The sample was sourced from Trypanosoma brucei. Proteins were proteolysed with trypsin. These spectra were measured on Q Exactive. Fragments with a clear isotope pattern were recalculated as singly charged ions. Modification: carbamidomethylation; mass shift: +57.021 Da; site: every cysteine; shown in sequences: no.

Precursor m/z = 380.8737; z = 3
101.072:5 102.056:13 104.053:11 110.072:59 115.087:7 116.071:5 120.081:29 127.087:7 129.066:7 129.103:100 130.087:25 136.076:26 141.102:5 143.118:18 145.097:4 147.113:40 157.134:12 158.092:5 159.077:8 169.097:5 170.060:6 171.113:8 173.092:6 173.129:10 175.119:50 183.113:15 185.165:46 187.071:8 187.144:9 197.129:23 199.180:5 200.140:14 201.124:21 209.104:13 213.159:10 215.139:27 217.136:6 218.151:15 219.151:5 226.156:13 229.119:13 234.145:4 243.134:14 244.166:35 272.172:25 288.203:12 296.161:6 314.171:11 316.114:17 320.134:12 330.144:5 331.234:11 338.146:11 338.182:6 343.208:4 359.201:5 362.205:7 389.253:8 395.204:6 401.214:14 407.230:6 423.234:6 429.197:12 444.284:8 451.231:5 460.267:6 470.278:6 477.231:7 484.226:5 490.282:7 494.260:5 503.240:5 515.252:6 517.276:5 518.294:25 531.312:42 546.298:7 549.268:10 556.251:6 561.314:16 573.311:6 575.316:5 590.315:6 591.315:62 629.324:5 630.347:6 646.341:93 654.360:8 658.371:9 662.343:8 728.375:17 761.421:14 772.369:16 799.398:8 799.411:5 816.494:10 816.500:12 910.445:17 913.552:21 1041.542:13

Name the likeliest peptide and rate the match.
VLEAHPSYPK
Posterior probability: 99%

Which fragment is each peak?
102.056 [Imm-E], 110.072 [Imm-H], 129.103 [y1-H2O], 130.087 [y1-NH3], 136.076 [Imm-Y], 147.113 [y1], 185.165 [a2], 213.159 [b2], 226.156 [y2-H2O], 244.166 [y2], 296.161 [y5^2], 314.171 [LEA internal], 320.134 [EAH-H2O internal], 338.146 [EAH internal], 407.230 [y3], 451.231 [LEAH internal], 477.231 [y4-NH3], 494.260 [y4], 591.315 [y5], 728.375 [y6], 799.411 [y7], 910.445 [y8-H2O], 1041.542 [y9]

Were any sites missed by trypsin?
Zero.

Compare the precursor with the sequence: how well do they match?
Calculated m/z 380.8731 implies an error of +1.5 ppm.

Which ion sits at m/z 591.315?
The m/z 591.315 peak is y5, meaning the last 5 residues (PSYPK), charge 1+.

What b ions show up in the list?
b2.